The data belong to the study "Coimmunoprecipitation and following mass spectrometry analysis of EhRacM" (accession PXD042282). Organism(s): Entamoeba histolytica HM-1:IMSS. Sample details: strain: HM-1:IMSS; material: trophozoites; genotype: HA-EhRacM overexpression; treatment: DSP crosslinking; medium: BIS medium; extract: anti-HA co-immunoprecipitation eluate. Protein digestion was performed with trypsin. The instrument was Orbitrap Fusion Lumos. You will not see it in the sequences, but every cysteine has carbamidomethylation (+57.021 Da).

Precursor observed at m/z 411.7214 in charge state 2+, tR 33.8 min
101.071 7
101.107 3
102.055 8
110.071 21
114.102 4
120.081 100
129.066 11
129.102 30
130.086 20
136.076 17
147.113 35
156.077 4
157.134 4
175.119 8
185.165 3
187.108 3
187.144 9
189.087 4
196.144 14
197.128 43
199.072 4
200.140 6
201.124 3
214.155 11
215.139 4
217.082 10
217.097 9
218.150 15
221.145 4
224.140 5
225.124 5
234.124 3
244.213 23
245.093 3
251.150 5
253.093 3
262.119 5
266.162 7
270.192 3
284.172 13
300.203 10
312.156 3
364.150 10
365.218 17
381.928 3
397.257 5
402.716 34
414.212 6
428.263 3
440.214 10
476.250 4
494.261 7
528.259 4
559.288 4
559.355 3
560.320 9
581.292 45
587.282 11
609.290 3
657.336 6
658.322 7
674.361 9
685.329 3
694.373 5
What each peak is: 147.113 is y1 +K, 218.150 is y2 +A, 365.218 is y3 +F, 494.261 is y4 +E, 581.292 is y5 +S, 694.373 is y6 +I, 129.102 is y1-H2O, 130.086 is y1-NH3, 200.140 is y2-H2O, 201.124 is y2-NH3, 476.250 is y4-H2O, 224.140 is b2-H2O, 225.124 is b2-NH3, 312.156 is b3-NH3, 440.214 is b4-H2O, 587.282 is b5-H2O, 658.322 is b6-H2O, 101.071 is a1, 214.155 is a2, 402.716 is parent-H2O^2, 189.087 is internal SE-CO, 199.072 is internal SE-H2O, 217.082 is internal SE, 364.150 is internal SEF, 101.107 is immonium K, 102.055 is immonium E, 120.081 is immonium F
Peptide: QISEFAK, very strong
Chemical formula: C37H59N9O12
Calculated monoisotopic mass: 821.4283 Da
Mass error: -0.1 ppm
Intensity explained: 59%
Backbone bonds with an ion: 6 of 6
Source protein: DNA sliding clamp PCNA (EHI_128450, C4M9R9)
Location: 211-217
Organism: Entamoeba histolytica